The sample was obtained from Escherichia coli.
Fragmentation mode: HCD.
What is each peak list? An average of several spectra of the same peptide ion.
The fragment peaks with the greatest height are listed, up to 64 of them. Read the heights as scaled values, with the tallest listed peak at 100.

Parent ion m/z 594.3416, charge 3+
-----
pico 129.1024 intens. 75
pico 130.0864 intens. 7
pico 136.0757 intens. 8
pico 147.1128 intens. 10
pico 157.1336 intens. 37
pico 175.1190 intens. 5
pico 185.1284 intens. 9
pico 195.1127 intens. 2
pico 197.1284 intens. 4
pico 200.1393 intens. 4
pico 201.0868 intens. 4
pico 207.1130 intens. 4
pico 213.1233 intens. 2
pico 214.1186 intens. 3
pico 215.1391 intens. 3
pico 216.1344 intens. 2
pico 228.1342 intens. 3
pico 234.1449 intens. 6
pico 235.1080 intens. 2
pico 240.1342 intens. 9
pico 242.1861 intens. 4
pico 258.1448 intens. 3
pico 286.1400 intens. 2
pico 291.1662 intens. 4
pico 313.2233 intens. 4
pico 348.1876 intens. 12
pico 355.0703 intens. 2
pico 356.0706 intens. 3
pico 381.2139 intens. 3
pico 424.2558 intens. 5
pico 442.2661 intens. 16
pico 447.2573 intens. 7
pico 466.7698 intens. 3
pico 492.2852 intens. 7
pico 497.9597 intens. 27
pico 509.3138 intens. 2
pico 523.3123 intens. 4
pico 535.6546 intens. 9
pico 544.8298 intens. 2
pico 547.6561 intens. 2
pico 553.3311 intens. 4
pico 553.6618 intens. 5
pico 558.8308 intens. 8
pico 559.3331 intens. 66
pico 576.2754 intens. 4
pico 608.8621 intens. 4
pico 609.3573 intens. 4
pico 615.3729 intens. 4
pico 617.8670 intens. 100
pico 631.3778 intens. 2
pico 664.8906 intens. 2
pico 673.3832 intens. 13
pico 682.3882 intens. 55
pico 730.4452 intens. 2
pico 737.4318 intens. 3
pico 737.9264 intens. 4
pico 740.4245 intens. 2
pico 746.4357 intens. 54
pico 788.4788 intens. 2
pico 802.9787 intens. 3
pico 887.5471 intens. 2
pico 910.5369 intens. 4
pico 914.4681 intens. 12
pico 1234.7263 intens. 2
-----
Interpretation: ALKEPARPM[+57.0215]VAIVGGSK, 99%
Modifications: carbamidomethylation on M9; Chemical formula: C78H137N23O22S; Calculated monoisotopic mass: 1780.0029 Da; Backbone bonds with an ion: 10 of 16; Source protein: Phosphoglycerate kinase (pgk, P0A799); Position in protein: 177-193; Protein's organism: Escherichia coli; Residues the ladder does not order: A1-L2, P5-M9, A11-I12
What each peak is:
129.1024: y1-H2O
157.1336: a2
442.2661: b4
348.1876: y4
147.1128: y1
185.1284: b2
447.2573: y5
130.0864: y1-NH3
234.1449: y2
424.2558: b4-H2O
291.1662: y3
313.2233: b3
213.1233: b4-NH3(2+)
730.4452: y8
631.3778: y7
216.1344: y2-H2O